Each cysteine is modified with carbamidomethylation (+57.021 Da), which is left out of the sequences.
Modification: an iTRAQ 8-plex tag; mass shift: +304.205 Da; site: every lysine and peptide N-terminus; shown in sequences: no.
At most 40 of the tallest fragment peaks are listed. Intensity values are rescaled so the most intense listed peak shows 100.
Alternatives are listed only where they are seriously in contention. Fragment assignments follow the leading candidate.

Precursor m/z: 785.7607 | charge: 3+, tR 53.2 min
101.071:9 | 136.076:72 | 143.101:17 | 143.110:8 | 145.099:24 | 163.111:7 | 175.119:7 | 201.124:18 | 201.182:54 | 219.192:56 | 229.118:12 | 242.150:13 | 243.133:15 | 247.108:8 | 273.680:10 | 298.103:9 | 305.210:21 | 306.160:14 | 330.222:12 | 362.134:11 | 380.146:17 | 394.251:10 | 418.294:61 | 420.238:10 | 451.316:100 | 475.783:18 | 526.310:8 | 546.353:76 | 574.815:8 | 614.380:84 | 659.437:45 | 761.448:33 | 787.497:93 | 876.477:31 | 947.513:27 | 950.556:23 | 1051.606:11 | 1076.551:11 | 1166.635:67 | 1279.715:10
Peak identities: {"Imm-Q": 101.07, "Imm-Y": 136.08, "internal DL-CO": 201.12, "internal DL": 229.12, "internal QL": 242.15, "internal LE": 243.13, "whole tag": 305.21, "internal YTD-H2O": 362.13, "internal YTD": 380.15, "b1+": 418.29, "y1+": 451.32, "b2+": 546.35, "y2+": 614.38, "b3+": 659.44, "y3+": 761.45, "b4+": 787.50, "y4+": 876.48, "y5+": 947.51, "b5+": 950.56, "b6+": 1051.61, "y6+": 1076.55, "b7+": 1166.64, "b8+": 1279.72}
Peptide: LQLQYTDLEADFYK (99%)
Modified residues: only the fixed ones
Formula: C95[13C]14H167N23[15N]2O32
Calculated mass: 2354.2619 Da
Error: -0.7 ppm
Intensity explained: 75%
Backbone bonds with an ion: 13 of 13
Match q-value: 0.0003
Taxon: Penaeus vannamei
Neutral mass: 2354.260 Da
Residues the ladder does not order: none

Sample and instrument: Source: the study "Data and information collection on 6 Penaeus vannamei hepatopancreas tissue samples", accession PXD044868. The sample was prepared from Penaeus vannamei. Sample details: material: hepatopancreas; treatment: white spot syndrome virus infection; time: 12 h post infection. The digestion used trypsin. Recorded on Q Exactive HF.